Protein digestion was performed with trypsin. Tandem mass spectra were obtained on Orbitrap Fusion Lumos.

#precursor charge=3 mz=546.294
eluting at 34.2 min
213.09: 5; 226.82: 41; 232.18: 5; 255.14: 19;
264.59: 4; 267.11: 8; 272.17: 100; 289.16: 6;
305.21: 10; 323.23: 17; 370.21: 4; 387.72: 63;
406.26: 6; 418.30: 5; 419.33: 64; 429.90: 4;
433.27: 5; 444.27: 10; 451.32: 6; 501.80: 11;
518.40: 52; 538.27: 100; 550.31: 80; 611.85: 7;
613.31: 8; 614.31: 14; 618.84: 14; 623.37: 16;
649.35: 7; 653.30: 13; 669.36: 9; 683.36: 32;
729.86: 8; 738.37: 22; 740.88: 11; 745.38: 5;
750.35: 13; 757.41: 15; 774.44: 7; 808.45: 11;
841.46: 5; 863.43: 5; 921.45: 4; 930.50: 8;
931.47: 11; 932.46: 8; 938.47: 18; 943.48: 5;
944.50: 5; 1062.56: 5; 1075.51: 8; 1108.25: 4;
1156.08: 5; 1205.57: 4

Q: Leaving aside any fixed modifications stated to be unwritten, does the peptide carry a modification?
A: Yes. Reportable: a TMTpro tag on the N-terminus and deamidation on N7.

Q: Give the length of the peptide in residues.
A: It contains 11 residues.

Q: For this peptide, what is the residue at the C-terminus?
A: Residue: arginine (R).

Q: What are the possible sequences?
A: {"[TMTpro]-TRPDLPN[Deamidated]HEPR": "99%"}

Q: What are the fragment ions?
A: 272.17 (y2), 538.27 (y4), 550.31 (b7^2), 387.72 (b4^2), 683.36 (b9^2), 255.14 (y2-17), 757.41 (b4-17), 618.84 (b8^2), 653.30 (y5), 750.35 (y6), 305.21 (tag ion), 444.27 (b5^2), 267.11 (HE internal), 1075.51 (y9), 774.44 (b4), 406.26 (b1), 213.09 (PD internal), 863.43 (y7)